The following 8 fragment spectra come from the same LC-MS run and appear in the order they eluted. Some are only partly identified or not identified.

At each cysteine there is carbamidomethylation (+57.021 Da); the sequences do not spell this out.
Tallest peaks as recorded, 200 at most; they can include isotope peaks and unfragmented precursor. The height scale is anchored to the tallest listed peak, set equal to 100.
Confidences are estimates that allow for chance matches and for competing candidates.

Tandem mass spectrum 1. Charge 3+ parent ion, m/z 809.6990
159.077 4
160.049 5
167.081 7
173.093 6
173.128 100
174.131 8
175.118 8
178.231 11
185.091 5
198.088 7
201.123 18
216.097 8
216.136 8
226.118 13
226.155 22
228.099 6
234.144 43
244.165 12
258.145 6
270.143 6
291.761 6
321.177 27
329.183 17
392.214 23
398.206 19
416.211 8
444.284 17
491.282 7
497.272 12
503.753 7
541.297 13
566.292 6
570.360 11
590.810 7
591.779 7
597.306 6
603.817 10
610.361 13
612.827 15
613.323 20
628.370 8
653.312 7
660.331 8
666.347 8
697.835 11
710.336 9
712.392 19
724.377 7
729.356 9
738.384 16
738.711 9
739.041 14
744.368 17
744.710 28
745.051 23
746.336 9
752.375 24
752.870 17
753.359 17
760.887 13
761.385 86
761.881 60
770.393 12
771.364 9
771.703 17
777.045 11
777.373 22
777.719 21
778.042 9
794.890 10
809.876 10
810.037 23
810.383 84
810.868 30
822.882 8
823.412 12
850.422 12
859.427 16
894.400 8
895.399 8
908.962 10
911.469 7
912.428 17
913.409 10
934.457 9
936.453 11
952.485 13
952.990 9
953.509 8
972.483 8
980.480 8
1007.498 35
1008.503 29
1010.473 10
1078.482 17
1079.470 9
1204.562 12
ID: SIQSVKT(ph)SRDAS(ph)PSSSSAVASSK 0.40; or SIQS(ph)VKTSRDAS(ph)PSSSSAVASSK 0.40; or SIQSVKTS(ph)RDAS(ph)PSSSSAVASSK 0.20
Fragment assignments (best match): 173.128 [a2+]; 174.131 [a2+ 13C]; 201.123 [b2+]; 216.136 [y2-H2O+]; 234.144 [y2+]; 258.145 [int SAV]; 321.177 [y3+]; 329.183 [b3+]; 392.214 [y4+]; 398.206 [b4-H2O+]; 416.211 [b4+]; 491.282 [y5+]; 497.272 [b5-H2O+]; 591.779 [b10++]; 710.336 [b13-H3PO4++]; 753.359 [y16-H3PO4++]; 777.045 [precursor-H3PO4+++]; 777.373 [precursor-H3PO4+++ 13C]; 823.412 [y9+]; 894.400 [b8-NH3+]; 895.399 [b8-NH3+ 13C]; 1007.498 [y11+]; 1008.503 [y11+ 13C]

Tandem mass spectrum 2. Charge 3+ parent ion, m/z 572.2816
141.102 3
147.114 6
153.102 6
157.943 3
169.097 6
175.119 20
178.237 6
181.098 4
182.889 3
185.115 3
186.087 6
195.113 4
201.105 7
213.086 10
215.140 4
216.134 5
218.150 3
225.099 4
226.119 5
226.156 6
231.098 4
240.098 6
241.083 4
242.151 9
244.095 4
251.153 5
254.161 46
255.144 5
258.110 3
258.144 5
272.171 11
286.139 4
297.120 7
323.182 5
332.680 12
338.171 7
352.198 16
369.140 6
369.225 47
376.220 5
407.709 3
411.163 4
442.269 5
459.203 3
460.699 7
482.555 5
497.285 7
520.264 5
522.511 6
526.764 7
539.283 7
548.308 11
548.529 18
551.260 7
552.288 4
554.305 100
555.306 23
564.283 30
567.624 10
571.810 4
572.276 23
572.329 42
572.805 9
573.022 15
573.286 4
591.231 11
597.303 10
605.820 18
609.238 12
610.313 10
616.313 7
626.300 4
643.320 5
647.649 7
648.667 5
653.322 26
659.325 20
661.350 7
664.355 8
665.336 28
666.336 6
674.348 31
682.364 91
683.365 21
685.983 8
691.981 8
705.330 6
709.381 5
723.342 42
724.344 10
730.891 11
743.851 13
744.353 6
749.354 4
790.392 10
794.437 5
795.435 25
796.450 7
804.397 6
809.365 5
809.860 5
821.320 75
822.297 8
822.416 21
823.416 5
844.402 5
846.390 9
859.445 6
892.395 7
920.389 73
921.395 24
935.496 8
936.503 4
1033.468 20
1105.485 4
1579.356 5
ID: RPS(ph)TSPDVLQGQPPR 0.60; or RPSTS(ph)PDVLQGQPPR 0.25; or RPST(ph)SPDVLQGQPPR 0.10
Fragment assignments (best match): 175.119 [y1+]; 185.115 [y3++]; 186.087 [int QG]; 195.113 [int PP]; 213.086 [int PD]; 226.119 [int QP]; 242.151 [int LQ]; 254.161 [b2+]; 255.144 [y2-NH3+]; 272.171 [y2+]; 286.139 [int TSP]; 323.182 [b3-H3PO4+]; 352.198 [y3-NH3+]; 369.225 [y3+]; 411.163 [b7++]; 460.699 [b8++]; 497.285 [y4+]; 554.305 [y5+]; 555.306 [y5+ 13C]; 591.231 [b5-H2O+]; 609.238 [b5+]; 665.336 [y6-NH3+]; 666.336 [y6-NH3+ 13C]; 682.364 [y6+]; 683.365 [y6+ 13C]; 723.342 [b7-H3PO4+]; 724.344 [b7-H3PO4+ 13C]; 821.320 [b7+]; 822.416 [b8-H3PO4+]; 823.416 [b8-H3PO4+ 13C]; 892.395 [a8+]; 920.389 [b8+]; 921.395 [b8+ 13C]; 935.496 [b9-H3PO4+]; 936.503 [b9-H3PO4+ 13C]; 1033.468 [b9+]

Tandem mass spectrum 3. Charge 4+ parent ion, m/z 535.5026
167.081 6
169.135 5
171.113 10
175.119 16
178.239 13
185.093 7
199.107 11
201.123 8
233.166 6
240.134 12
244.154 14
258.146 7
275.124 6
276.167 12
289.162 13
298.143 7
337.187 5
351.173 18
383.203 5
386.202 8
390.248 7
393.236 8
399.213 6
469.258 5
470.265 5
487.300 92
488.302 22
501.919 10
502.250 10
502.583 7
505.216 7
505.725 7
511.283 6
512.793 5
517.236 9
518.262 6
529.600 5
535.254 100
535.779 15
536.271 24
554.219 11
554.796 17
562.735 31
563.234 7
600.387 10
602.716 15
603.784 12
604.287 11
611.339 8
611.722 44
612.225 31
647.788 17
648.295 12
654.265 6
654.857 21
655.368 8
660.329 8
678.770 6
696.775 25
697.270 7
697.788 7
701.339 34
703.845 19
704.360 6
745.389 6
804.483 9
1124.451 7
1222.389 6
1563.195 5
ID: RVHS(ph)DSETDDIGFIPSKR 0.40; or RVHSDS(ph)ETDDIGFIPSKR 0.40; or RVHSDSET(ph)DDIGFIPSKR 0.20
Fragment assignments (best match): 167.081 [int PS-H2O]; 171.113 [int IG]; 175.119 [y1+]; 185.093 [int PS]; 244.154 [y4++]; 383.203 [y10+++]; 390.248 [y3+]; 393.236 [b3+]; 470.265 [y4-NH3+]; 487.300 [y4+]; 488.302 [y4+ 13C]; 505.216 [b9-H3PO4++]; 554.219 [b9++]; 562.735 [b10-H3PO4++]; 563.234 [b10-H3PO4++ 13C]; 600.387 [y5+]; 602.716 [b10-H2O++]; 611.722 [b10++]; 612.225 [b10++ 13C]; 647.788 [b12-H3PO4++]; 648.295 [b12-H3PO4++ 13C]; 696.775 [b12++]; 697.270 [b12++ 13C]; 804.483 [y7+]; 1124.451 [b10-H3PO4+]

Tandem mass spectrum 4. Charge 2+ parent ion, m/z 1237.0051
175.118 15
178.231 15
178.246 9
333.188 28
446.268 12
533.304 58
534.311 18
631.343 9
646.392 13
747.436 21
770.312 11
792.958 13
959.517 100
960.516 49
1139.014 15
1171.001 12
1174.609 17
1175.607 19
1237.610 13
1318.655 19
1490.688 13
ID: DGVEDGDS(ph)QGDGSSQPDTISIASR 0.90
PTMs: phosphorylation on S8 | Calculated mass: 2471.9926 Da | Mass error: +1.2 ppm | Bonds covered: 10 of 23 | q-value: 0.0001 | Stretches of unproven order: D1-Q9, G10-D11, G12-S13, S14-Q15, P16-D17, A22-S23
Fragment assignments: 175.118 [y1+]; 333.188 [y3+]; 446.268 [y4+]; 533.304 [y5+]; 534.311 [y5+ 13C]; 646.392 [y6+]; 747.436 [y7+]; 959.517 [y9+]; 960.516 [y9+ 13C]; 1174.609 [y11+]; 1175.607 [y11+ 13C]; 1318.655 [y13+]; 1490.688 [y15+]

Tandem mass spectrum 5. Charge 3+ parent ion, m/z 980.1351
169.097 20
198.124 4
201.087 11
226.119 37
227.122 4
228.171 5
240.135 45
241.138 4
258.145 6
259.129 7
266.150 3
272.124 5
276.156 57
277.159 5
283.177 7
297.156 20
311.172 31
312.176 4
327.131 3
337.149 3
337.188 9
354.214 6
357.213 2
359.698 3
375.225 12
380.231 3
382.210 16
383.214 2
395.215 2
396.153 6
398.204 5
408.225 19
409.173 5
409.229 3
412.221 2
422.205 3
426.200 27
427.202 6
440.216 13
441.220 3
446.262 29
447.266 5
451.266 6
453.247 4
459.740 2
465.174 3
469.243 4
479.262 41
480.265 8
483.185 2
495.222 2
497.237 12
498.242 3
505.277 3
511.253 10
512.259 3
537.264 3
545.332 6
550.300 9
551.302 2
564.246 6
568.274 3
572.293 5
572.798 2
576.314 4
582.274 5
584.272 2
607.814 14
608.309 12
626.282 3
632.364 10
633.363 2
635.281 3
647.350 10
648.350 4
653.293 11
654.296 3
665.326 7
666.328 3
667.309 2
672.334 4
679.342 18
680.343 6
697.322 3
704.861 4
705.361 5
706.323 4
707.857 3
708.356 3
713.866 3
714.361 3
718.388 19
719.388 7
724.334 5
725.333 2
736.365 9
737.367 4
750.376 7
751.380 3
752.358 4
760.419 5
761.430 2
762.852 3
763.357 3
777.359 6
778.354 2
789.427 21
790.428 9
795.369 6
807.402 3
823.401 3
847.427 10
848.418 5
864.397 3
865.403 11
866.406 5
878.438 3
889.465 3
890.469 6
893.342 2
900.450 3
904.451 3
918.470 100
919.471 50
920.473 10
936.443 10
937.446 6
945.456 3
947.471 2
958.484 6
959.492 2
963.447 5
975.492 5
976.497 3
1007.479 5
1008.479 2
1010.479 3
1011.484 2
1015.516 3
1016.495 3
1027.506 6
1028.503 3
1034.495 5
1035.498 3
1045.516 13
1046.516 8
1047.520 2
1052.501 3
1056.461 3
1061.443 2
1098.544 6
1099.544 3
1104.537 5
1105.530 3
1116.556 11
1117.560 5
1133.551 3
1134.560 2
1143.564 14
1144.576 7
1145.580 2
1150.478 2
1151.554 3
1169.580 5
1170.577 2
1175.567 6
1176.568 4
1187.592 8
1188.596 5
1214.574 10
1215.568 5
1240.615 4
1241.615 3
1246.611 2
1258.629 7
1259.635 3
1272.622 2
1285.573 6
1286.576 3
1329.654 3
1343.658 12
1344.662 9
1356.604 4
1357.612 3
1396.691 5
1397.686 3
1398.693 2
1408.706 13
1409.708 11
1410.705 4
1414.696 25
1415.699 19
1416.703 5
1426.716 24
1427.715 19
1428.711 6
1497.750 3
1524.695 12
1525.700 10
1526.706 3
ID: APAPAAPAAAEPQAEAPAAAASS(ph)EQSVAVKE 0.95
PTMs: phosphorylation on S23 | Calculated mass: 2937.3757 Da | Mass error: +2.6 ppm | Bonds covered: 23 of 30 | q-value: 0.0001 | Stretches of unproven order: A1-P2, Q13-E15, P17-A18, A20-S22, K30-E31
Fragment assignments: 169.097 [b2+]; 198.124 [int PQ-CO]; 201.087 [int AE]; 226.119 [int PQ]; 227.122 [int PQ 13C]; 228.171 [int VK]; 240.135 [b3+]; 241.138 [b3+ 13C]; 258.145 [y2-H2O+]; 259.129 [y2-NH3+]; 266.150 [int PAP]; 272.124 [int AAE]; 276.156 [y2+]; 277.159 [y2+ 13C]; 297.156 [int PQA]; 311.172 [int APAA]; 312.176 [int APAA 13C]; 337.188 [b4+]; 357.213 [y3-H2O+]; 375.225 [y3+]; 380.231 [a5+]; 382.210 [int PAAAA]; 383.214 [int PAAAA 13C]; 408.225 [b5+]; 409.229 [b5+ 13C]; 426.200 [int AEPQ]; 427.202 [int AEPQ 13C]; 440.216 [int PAAAE]; 441.220 [int PAAAE 13C]; 446.262 [y4+]; 447.266 [y4+ 13C]; 451.266 [a6+]; 469.243 [int PAAAAS]; 479.262 [b6+]; 480.265 [b6+ 13C]; 497.237 [int PQAEA]; 498.242 [int PQAEA 13C]; 505.277 [int PAPAAP]; 537.264 [int PAAAEP]; 545.332 [y5+]; 576.314 [b7+]; 632.364 [y6+]; 633.363 [y6+ 13C]; 647.350 [b8+]; 648.350 [b8+ 13C]; 713.866 [y15-H3PO4++]; 718.388 [b9+]; 719.388 [b9+ 13C]; 760.419 [y7+]; 761.430 [a10+]; 762.852 [y15++]; 763.357 [y15++ 13C]; 789.427 [b10+]; 790.428 [b10+ 13C]; 889.465 [y8+]; 890.469 [a11+]; 900.450 [b11-H2O+]; 918.470 [b11+]; 919.471 [b11+ 13C]; 920.473 [b11+ 13C2]; 947.471 [precursor-H3PO4+++]; 958.484 [y9-H3PO4+]; 959.492 [y9-H3PO4+ 13C]; 1015.516 [b12+]; 1045.516 [y10-H3PO4+]; 1046.516 [y10-H3PO4+ 13C]; 1047.520 [y10-H3PO4+ 13C2]; 1056.461 [y9+]; 1116.556 [y11-H3PO4+]; 1117.560 [y11-H3PO4+ 13C]; 1187.592 [y12-H3PO4+]; 1188.596 [y12-H3PO4+ 13C]; 1258.629 [y13-H3PO4+]; 1259.635 [y13-H3PO4+ 13C]; 1285.573 [y12+]; 1286.576 [y12+ 13C]; 1329.654 [y14-H3PO4+]; 1343.658 [b15+]; 1344.662 [b15+ 13C]; 1356.604 [y13+]; 1357.612 [y13+ 13C]; 1396.691 [b16-H2O+]; 1397.686 [b16-H2O+ 13C]; 1398.693 [b16-H2O+ 13C2]; 1414.696 [b16+]; 1415.699 [b16+ 13C]; 1416.703 [b16+ 13C2]; 1426.716 [y15-H3PO4+]; 1427.715 [y15-H3PO4+ 13C]; 1428.711 [y15-H3PO4+ 13C2]; 1497.750 [y16-H3PO4+]; 1524.695 [y15+]; 1525.700 [y15+ 13C]; 1526.706 [y15+ 13C2]

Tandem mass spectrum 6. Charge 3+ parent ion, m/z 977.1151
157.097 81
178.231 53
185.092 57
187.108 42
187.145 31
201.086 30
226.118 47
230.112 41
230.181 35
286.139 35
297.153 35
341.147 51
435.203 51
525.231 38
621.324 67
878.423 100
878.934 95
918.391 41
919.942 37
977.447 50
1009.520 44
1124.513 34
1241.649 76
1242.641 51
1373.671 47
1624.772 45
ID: SPPDQSAVPNT(ph)PPSTPVKLEEAGDGCAK 0.55; or none of these 0.45
Fragment assignments: 157.097 [a2+]; 185.092 [b2+]; 286.139 [int PST]; 341.147 [int PDQ]; 435.203 [y4+]; 525.231 [b5+]; 1373.671 [y13+]

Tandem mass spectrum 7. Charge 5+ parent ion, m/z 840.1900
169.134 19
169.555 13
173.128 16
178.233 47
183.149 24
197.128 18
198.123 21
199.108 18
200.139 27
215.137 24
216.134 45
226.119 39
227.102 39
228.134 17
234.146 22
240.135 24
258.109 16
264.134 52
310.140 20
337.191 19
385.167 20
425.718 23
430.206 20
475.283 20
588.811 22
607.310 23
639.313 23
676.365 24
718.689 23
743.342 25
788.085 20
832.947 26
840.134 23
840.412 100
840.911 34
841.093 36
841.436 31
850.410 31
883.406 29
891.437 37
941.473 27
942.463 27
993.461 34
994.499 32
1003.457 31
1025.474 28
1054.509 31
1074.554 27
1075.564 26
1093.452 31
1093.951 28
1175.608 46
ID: S(ph)KSPPPPEEEAKDEEEDQTLVNLDTYTSDLHFQISK 0.35; or SKS(ph)PPPPEEEAKDEEEDQTLVNLDTYTSDLHFQISK 0.25; or none of these 0.40
Fragment assignments (best match): 198.123 [b2-H3PO4+]; 216.134 [y2-H2O+]; 234.146 [y2+]; 240.135 [b5-H3PO4++]; 337.191 [b7-H3PO4++]; 475.283 [y4+]; 891.437 [y15++]; 1074.554 [y9+]; 1075.564 [y9+ 13C]; 1093.452 [b19-H2O++]; 1093.951 [b19-H2O++ 13C]; 1175.608 [y10+]

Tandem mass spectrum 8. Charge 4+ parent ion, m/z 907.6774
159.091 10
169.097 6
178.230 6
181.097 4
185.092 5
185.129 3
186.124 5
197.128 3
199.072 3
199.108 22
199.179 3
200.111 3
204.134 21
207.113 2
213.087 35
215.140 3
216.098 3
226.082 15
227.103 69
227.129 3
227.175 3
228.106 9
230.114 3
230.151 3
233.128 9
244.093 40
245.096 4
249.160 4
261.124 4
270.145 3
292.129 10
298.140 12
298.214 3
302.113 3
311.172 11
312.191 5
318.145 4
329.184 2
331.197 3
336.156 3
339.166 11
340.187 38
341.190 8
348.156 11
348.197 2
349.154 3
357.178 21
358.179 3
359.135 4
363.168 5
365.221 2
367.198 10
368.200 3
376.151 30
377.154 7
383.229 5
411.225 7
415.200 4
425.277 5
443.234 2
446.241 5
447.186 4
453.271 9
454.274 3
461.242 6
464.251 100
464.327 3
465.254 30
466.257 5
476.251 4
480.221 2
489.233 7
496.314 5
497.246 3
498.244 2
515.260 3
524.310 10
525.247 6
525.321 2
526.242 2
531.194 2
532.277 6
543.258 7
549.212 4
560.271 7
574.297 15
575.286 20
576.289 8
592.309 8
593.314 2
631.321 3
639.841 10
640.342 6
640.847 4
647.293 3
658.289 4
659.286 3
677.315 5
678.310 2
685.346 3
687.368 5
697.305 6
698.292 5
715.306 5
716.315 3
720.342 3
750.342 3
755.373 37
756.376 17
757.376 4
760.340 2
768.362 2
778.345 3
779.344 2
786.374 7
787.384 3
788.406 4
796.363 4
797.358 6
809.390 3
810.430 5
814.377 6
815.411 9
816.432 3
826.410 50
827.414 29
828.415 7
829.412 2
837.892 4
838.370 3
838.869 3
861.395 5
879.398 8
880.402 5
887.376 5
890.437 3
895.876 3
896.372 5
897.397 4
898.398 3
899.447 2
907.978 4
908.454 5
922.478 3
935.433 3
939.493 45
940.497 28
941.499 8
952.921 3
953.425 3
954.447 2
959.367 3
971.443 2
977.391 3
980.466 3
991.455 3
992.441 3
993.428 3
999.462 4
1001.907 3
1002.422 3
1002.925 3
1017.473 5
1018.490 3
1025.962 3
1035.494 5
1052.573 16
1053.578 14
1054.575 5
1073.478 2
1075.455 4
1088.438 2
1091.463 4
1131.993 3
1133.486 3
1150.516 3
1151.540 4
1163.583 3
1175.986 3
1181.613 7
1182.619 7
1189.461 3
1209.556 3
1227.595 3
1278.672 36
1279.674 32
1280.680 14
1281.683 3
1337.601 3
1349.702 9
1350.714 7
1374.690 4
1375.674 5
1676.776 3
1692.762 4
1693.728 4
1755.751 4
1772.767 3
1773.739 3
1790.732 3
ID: ENIWDGVTTKTFCGT(ph)PDYIAPEIIAYQPYGK 0.65; or ENIWDGVTTKTFCGTPDY(ph)IAPEIIAYQPYGK 0.10; or ENIWDGVTT(ph)KTFCGTPDYIAPEIIAYQPYGK 0.05; or ENIWDGVTTKT(ph)FCGTPDYIAPEIIAYQPYGK 0.05
Fragment assignments (best match): 159.091 [W immonium]; 169.097 [int AP]; 185.092 [int PD-CO]; 185.129 [int IA]; 186.124 [y2-H2O+]; 199.108 [int PE-CO]; 199.179 [int II-CO]; 200.111 [int PE-CO 13C]; 204.134 [y2+]; 213.087 [int PD]; 216.098 [a2+]; 226.082 [b2-H2O+]; 227.103 [int PE]; 227.175 [int II]; 228.106 [int PE 13C]; 230.151 [int TK]; 233.128 [int PY-CO]; 244.093 [b2+]; 245.096 [b2+ 13C]; 261.124 [int PY]; 292.129 [int YQ]; 298.140 [int APE]; 298.214 [int IIA]; 302.113 [int WD]; 318.145 [int PYG]; 329.184 [a3+]; 331.197 [int TTK]; 339.166 [b3-H2O+]; 340.187 [int PEI]; 341.190 [int PEI 13C]; 357.178 [b3+]; 358.179 [b3+ 13C]; 359.135 [int WDG]; 363.168 [int AYQ]; 367.198 [y3+]; 368.200 [y3+ 13C]; 376.151 [int PDY]; 377.154 [int PDY 13C]; 411.225 [int IAPE]; 415.200 [int IWD]; 446.241 [y4-H2O+]; 453.271 [int PEII]; 454.274 [int PEII 13C]; 464.251 [y4+]; 465.254 [y4+ 13C]; 466.257 [y4+ 13C2]; 476.251 [int IAYQ]; 489.233 [int PDYI]; 515.260 [a4+]; 524.310 [int PEIIA]; 525.247 [b4-H2O+]; 543.258 [b4+]; 560.271 [int PDYIA]; 575.286 [y5-NH3+]; 576.289 [y5-NH3+ 13C]; 592.309 [y5+]; 593.314 [y5+ 13C]; 631.321 [y11-NH3++]; 639.841 [y11++]; 640.342 [y11++ 13C]; 640.847 [y11++ 13C2]; 658.289 [b5+]; 687.368 [int PEIIAY]; 715.306 [b6+]; 716.315 [b6+ 13C]; 755.373 [y6+]; 756.376 [y6+ 13C]; 757.376 [y6+ 13C2]; 786.374 [a7+]; 787.384 [a7+ 13C]; 796.363 [b7-H2O+]; 809.390 [y7-NH3+]; 814.377 [b7+]; 826.410 [y7+]; 827.414 [y7+ 13C]; 828.415 [y7+ 13C2]; 829.412 [y7+ 13C3]; 895.876 [b15++]; 896.372 [b15++ 13C]; 939.493 [y8+]; 940.497 [y8+ 13C]; 941.499 [y8+ 13C2]; 952.921 [b17-H3PO4++]; 953.425 [b17-H3PO4++ 13C]; 1001.907 [b17++]; 1052.573 [y9+]; 1053.578 [y9+ 13C]; 1054.575 [y9+ 13C2]; 1181.613 [y10+]; 1182.619 [y10+ 13C]; 1227.595 [b11-H2O+]; 1278.672 [y11+]; 1279.674 [y11+ 13C]; 1280.680 [y11+ 13C2]; 1281.683 [y11+ 13C3]; 1349.702 [y12+]; 1350.714 [y12+ 13C]; 1692.762 [b15-H3PO4+]; 1773.739 [b15-NH3+]; 1790.732 [b15+]

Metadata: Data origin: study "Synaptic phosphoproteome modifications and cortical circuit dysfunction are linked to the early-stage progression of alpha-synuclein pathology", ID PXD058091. The sample is from Mus musculus. The sample: strain: C57; material: sensorimotor cortex homogenate; treatment: monomeric alpha-synuclein (control); time: 3 months post-injection; extract: phosphopeptide enrichment (PolyMAC). Digestion protease: trypsin. How were the spectra acquired? On Orbitrap Fusion Lumos, using HCD.